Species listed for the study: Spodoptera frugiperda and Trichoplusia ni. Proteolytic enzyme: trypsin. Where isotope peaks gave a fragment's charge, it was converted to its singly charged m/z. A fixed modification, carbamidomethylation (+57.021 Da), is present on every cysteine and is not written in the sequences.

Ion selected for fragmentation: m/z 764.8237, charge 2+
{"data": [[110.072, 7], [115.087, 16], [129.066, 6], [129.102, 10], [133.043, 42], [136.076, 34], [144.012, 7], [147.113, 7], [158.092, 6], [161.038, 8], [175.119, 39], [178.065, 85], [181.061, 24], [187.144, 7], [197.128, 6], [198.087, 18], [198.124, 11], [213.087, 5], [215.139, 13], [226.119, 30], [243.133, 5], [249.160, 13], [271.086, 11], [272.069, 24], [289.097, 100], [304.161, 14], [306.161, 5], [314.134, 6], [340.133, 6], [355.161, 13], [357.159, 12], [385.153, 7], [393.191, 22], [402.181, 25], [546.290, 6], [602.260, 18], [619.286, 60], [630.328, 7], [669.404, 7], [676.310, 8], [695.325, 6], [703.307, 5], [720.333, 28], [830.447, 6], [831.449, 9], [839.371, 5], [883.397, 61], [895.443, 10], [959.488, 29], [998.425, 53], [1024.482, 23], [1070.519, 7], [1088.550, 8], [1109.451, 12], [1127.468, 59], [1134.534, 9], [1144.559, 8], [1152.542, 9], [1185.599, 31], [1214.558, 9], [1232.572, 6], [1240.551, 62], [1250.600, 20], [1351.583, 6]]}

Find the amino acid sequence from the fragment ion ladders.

The precursor ion at m/z 764.8237 carries charge 2+, so its neutral mass is 1527.633 Da.

The y ions, taken from the C-terminus, build up from water plus a proton (19.018):
y1 175.119: +156.101 = R
y2 306.161: +131.042 = M
y3 393.191: +87.030 = S
y5 619.286: +226.095 = possibly E + P
y6 720.333: +101.047 = T
y7 883.397: +163.064 = Y
y8 998.425: +115.028 = D
y9 1127.468: +129.043 = E
y10 1240.551: +113.083 = L/I
Difference between MH+ and the last y ion: 288.09 = possibly C(+57.02) + Q

b series, reading in from the N-terminus, initial value a proton (1.007):
b2 289.097: +288.090 = possibly C(+57.02) + Q
b3 402.181: +113.084 = L/I

Partial sequence: (288.090 Da)LEDYT(226.095 Da)SMR. Leu and Ile weigh the same, so both are written L.

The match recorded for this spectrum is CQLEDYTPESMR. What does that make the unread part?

C(+57.02)Q accounts for the 288.090 gap (calc. 288.089).
PE accounts for the 226.095 gap (calc. 226.095).
The whole peptide comes to 1527.633 Da, against 1527.633 measured.

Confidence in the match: 99%
Assignments: 289.097 b2, 1240.551 y10, 883.397 y7, 619.286 y5, 1127.468 y9, 998.425 y8, 133.043 a1, 175.119 y1, 136.076 immonium Y, 720.333 y6, 402.181 b3, 272.069 b2-NH3, 393.191 y3, 602.260 y5-NH3, 215.139 LE-CO internal, 1109.451 y9-H2O, 271.086 b2-H2O, 385.153 b3-NH3, 314.134 PES internal, 1351.583 y11-NH3, 158.092 y1-NH3, 243.133 LE internal, 306.161 y2, 703.307 y6-NH3